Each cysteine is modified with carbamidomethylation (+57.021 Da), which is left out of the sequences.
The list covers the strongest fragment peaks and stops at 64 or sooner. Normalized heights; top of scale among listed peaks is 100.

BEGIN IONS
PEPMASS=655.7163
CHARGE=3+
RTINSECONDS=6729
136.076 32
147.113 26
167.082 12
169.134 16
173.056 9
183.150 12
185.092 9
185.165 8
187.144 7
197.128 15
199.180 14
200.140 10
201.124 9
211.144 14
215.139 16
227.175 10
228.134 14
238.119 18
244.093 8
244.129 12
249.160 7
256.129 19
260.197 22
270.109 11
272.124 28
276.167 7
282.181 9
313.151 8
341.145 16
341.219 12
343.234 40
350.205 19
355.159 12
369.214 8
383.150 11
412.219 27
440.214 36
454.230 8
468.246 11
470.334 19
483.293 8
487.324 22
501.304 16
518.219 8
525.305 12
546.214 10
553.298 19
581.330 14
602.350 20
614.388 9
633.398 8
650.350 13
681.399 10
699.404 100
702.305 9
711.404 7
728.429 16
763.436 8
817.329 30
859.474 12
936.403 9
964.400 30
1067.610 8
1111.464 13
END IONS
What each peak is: 147.113 [y1 +K]; 260.197 [y2 +I]; 487.324 [y5 +GAV]; 602.350 [y6 +N[Deamidated]]; 699.404 [y7 +P]; 350.205 [y7++]; 1067.610 [y11]; 173.056 [b2 +DG]; 272.124 [b3 +V]; 525.305 [y11-H2O++]; 468.246 [b5-H2O]; 581.330 [b6-H2O]; 244.129 [a3]; 228.134 [internal-GAV]; 238.119 [internal-PSA-H2O]; 244.093 [internal-N[Deamidated]GA]; 256.129 [internal-PSA]; 270.109 [internal-PN[Deamidated]G]; 282.181 [internal-AIP]; 341.145 [internal-PN[Deamidated]GA]; 341.219 [internal-GAVI]; 369.214 [internal-LPSA]; 440.214 [internal-PN[Deamidated]GAV]; 553.298 [internal-PN[Deamidated]GAVI]
Suggested sequence: DGVLTLVSLPSAIPN[Deamidated]GAVIK
Confidence: 90%
Calculated monoisotopic mass: 1964.1194 Da
Mass error: +3.9 ppm
Bond coverage: 8 of 19
From protein: Methionine--tRNA ligase (metG, P67578)
Taxon: Staphylococcus aureus

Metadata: Sample organism: Staphylococcus aureus. Sample details: strain: SA191REV (sequence type 239); material: cells; medium: LB. Protein digestion was performed with trypsin. MS used: Q Exactive HF.